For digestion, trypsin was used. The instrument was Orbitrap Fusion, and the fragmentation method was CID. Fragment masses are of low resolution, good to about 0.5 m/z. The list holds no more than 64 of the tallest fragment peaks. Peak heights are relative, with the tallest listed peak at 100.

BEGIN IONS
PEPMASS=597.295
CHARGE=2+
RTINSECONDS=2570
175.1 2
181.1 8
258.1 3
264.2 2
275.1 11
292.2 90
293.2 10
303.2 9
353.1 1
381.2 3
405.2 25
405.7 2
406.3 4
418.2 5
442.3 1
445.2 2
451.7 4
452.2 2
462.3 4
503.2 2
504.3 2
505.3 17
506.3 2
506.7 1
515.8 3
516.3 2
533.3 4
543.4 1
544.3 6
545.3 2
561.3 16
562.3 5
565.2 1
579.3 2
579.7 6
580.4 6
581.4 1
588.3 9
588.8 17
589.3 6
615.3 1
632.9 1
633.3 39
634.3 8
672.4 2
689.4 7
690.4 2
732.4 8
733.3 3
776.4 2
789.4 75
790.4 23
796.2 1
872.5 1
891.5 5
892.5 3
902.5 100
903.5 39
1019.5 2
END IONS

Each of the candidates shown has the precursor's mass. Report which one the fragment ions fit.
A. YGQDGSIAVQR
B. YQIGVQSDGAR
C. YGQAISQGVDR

Which one? B, YQIGVQSDGAR. The counts of b and y ions that match are 6 for A, 18 for B and 4 for C.

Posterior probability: 99%
Identified fragments: {"303.2": "y3 +GAR", "418.2": "y4 +D", "505.3": "y5 +S", "633.3": "y6 +Q", "732.4": "y7 +V", "789.4": "y8 +G", "902.5": "y9 +I", "451.7": "y9^2", "515.8": "y10^2 +Q", "292.2": "b2 +YQ", "405.2": "b3 +I", "462.3": "b4 +G", "561.3": "b5 +V", "689.4": "b6 +Q", "776.4": "b7 +S", "891.5": "b8 +D", "1019.5": "b10 +GA", "275.1": "b2-17", "543.4": "b5-18", "544.3": "b5-17", "672.4": "b6-17", "264.2": "a2", "533.3": "a5", "588.3": "p-18^2", "506.3": "y5 M+1", "545.3": "b5-17 M+1", "562.3": "b5 M+1", "634.3": "y6 M+1", "690.4": "b6 M+1", "733.3": "y7 M+1", "790.4": "y8 M+1", "892.5": "b8 M+1", "903.5": "y9 M+1"}